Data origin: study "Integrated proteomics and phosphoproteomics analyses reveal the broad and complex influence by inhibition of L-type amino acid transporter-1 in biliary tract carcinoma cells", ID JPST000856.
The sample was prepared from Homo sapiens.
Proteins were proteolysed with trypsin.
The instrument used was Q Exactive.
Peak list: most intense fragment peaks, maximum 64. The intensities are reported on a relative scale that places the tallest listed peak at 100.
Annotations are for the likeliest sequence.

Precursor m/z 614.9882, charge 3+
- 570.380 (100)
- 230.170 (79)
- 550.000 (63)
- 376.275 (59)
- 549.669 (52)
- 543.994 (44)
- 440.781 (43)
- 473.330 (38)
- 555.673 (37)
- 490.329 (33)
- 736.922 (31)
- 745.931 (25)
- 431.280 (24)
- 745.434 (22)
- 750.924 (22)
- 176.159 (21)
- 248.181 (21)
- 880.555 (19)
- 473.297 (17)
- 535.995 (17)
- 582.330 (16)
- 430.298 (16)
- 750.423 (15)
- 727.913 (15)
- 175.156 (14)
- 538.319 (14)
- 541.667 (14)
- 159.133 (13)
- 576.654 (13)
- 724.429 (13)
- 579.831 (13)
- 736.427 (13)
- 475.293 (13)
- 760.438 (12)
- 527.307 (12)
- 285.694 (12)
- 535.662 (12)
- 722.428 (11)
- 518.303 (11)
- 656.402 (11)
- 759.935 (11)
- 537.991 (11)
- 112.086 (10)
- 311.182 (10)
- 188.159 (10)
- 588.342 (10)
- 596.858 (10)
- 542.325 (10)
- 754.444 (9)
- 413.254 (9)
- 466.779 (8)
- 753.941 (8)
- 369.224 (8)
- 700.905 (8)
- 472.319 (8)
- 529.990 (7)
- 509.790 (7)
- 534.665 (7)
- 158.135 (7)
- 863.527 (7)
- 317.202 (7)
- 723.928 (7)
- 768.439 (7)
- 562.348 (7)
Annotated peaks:
y1	376.28
y2	473.33
y3	570.38
y3++	285.69
y6	880.56
y6++	440.78
b1	317.20
b2	473.30
y6-NH3	863.53
y7-H3PO4++	475.29
b3-H3PO4	542.33
p-H3PO4+++	582.33
internal PGR	311.18
immonium R-NH3	112.09
intact tag	230.17
Assignment: [+229.1629]-SRS[+79.9663]RS[+79.9663]PGRPPK[+229.1629] (fairly confident, 85%); alternatively [+229.1629]-S[+79.9663]RSRS[+79.9663]PGRPPK[+229.1629] (doubtful, 15%)
The site of the modification is ambiguous.
Calculated monoisotopic mass: 1841.9432 Da | Precursor mass error: -0.2 ppm | Share of listed intensity explained: 36% | Cleavages seen: 6 of 10 | From protein: Delta(14)-sterol reductase LBR (LBR, Q14739) | Taxon: Homo sapiens | Residues the ladder does not order: S3-S5, P6-R8